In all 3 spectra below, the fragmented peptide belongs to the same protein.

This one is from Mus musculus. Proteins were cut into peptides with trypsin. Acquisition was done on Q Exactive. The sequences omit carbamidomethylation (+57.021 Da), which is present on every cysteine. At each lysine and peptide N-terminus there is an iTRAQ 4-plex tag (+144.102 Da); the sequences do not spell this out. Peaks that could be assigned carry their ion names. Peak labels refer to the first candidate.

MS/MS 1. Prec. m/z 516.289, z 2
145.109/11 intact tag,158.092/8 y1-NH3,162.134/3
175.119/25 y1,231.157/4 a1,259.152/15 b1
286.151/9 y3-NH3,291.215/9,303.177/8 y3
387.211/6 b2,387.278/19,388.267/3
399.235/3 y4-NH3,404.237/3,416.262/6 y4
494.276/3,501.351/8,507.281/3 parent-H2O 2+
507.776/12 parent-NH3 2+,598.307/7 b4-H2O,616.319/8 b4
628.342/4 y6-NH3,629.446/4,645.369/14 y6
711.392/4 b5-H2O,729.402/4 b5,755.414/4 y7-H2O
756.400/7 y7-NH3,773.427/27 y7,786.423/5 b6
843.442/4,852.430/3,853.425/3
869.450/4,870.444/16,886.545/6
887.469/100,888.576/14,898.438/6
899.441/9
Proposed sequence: NQQTIGAR
Confidence in the match: 99%
Next best: none close

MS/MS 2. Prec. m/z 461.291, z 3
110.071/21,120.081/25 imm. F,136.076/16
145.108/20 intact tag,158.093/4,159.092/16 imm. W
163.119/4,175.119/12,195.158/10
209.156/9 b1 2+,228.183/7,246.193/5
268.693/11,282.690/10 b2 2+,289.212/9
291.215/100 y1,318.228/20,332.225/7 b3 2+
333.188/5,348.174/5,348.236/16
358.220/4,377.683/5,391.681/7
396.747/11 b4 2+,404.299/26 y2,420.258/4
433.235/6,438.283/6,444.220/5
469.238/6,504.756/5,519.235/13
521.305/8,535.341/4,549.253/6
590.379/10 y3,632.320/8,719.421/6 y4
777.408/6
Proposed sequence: KFVEWLK
Confidence in the match: 99%
Next best: none close

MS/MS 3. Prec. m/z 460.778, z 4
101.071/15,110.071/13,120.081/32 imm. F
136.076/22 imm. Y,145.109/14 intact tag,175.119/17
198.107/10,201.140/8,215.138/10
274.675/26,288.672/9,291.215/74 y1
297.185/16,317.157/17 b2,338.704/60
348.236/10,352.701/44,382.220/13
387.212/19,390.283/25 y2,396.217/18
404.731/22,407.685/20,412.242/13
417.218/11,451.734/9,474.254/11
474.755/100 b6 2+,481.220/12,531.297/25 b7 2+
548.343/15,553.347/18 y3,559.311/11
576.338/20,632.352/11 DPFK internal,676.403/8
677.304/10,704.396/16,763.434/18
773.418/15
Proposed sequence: GDPFKDIILYVK
Confidence in the match: 99%
Next best: none close

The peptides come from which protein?
eIF5-mimic protein 2 (Bzw1, Q9CQC6).

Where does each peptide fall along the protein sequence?
NQQTIGAR (247-254), GDPFKDIILYVK (268-279), KFVEWLK (399-405).

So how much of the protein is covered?
27 of its 419 residues (6%).